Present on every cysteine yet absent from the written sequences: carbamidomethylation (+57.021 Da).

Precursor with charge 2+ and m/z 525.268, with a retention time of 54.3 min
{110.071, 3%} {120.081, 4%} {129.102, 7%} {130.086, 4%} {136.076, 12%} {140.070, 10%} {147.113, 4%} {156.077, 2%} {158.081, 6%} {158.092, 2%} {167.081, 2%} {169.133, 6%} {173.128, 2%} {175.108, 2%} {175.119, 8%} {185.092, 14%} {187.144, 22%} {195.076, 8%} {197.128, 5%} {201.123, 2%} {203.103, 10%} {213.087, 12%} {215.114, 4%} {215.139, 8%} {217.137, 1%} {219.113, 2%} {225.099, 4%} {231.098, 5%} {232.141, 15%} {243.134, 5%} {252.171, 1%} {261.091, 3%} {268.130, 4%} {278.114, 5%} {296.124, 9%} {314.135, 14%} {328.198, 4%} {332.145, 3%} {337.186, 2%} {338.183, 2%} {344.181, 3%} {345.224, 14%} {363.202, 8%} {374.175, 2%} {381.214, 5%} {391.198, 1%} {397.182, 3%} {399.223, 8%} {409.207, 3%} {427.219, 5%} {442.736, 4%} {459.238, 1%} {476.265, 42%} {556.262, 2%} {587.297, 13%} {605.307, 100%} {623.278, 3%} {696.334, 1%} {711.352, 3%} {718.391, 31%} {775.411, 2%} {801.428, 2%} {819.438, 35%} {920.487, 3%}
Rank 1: ETTIEMLGR (prob. 99%)
Chemical formula: C43H76N12O16S
Explained intensity: 70%
Bonds covered: 8 of 8
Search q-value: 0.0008
Order not fixed by the main ion series: none
Interpreted peaks: y1 (175.119) | y2 (232.141) | y3 (345.224) | y4 (476.265) | y5 (605.307) | y6 (718.391) | y7 (819.438) | y8 (920.487) | b2 (231.098) | b3 (332.145) | y1-NH3 (158.092) | y2-NH3 (215.114) | y3-NH3 (328.198) | y4-NH3 (459.238) | y5-H2O (587.297) | y7-H2O (801.428) | b2-H2O (213.087) | b3-H2O (314.135) | b4-H2O (427.219) | b5-H2O (556.262) | a2 (203.103) | internal TI-CO (187.144) | internal TI-H2O (197.128) | internal TI (215.139) | internal IE (243.134) | internal EM (261.091) | internal TIE (344.181) | internal IEM (374.175)

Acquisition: Protease: trypsin. Note that the data were acquired on Orbitrap Exploris 480 with HCD fragmentation.